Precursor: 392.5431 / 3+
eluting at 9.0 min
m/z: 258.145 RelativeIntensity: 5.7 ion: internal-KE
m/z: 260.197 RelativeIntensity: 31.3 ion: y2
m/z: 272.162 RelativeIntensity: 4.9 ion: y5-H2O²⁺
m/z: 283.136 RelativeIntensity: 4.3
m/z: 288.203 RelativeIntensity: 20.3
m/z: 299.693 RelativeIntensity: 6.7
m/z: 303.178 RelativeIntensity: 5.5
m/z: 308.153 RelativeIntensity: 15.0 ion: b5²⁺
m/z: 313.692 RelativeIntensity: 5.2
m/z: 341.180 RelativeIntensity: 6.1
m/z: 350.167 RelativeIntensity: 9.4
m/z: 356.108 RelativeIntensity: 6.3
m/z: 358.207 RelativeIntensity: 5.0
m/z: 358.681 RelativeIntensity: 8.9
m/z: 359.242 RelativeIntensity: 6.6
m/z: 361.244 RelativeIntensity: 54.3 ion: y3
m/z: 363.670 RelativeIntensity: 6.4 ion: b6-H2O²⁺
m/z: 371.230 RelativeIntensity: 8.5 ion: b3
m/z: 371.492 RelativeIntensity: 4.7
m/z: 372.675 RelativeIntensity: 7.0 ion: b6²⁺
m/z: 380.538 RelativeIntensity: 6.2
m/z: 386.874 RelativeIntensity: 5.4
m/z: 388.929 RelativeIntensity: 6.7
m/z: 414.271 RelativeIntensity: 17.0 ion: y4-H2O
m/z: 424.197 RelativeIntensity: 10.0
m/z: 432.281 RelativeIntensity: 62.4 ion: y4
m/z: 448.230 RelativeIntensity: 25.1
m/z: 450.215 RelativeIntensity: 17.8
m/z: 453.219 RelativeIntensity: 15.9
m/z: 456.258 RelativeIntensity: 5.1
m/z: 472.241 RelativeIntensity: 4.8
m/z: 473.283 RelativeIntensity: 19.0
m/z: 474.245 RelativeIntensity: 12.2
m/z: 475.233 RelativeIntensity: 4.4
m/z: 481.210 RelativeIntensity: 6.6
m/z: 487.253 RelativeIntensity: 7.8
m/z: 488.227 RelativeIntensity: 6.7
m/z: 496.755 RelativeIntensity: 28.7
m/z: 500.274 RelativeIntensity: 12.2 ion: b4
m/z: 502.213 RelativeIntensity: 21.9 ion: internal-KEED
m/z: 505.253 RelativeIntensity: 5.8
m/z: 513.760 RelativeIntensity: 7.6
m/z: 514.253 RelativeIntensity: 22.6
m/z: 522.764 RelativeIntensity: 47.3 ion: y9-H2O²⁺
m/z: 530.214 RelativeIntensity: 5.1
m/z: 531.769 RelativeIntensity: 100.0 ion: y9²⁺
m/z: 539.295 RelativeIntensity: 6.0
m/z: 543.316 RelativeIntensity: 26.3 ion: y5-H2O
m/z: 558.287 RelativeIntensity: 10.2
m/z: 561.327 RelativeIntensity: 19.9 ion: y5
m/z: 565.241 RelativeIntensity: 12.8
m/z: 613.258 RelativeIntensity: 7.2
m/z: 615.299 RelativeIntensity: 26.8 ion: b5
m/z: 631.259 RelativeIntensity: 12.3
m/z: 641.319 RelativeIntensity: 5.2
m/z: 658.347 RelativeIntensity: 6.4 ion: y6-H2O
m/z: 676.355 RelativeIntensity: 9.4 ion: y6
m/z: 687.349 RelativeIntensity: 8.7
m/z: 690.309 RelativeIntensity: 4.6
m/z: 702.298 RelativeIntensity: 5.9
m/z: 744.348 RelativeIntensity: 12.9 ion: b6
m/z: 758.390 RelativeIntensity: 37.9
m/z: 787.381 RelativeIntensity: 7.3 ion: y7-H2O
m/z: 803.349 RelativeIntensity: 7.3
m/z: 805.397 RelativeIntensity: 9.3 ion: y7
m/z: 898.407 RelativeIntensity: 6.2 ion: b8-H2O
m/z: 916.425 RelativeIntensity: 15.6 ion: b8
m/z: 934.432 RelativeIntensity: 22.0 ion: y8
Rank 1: IKEEDEATLK
Match confidence: 99%
PTMs: none
Bonds covered: 8 of 9
Source protein: Antifreeze protein (MXAN_5582, Q1D0V2)
Residues: 223-232
Protein's organism: Myxococcus xanthus
Residues the ladder does not order: L9-K10

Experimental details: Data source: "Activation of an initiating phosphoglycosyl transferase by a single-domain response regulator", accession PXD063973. The sample material stems from Myxococcus xanthus DK 1622. The sample: strain: DK1622 background; material: cells. Peptides were produced with trypsin as the protease. Instrument: Orbitrap Exploris 480 (fragmentation by HCD).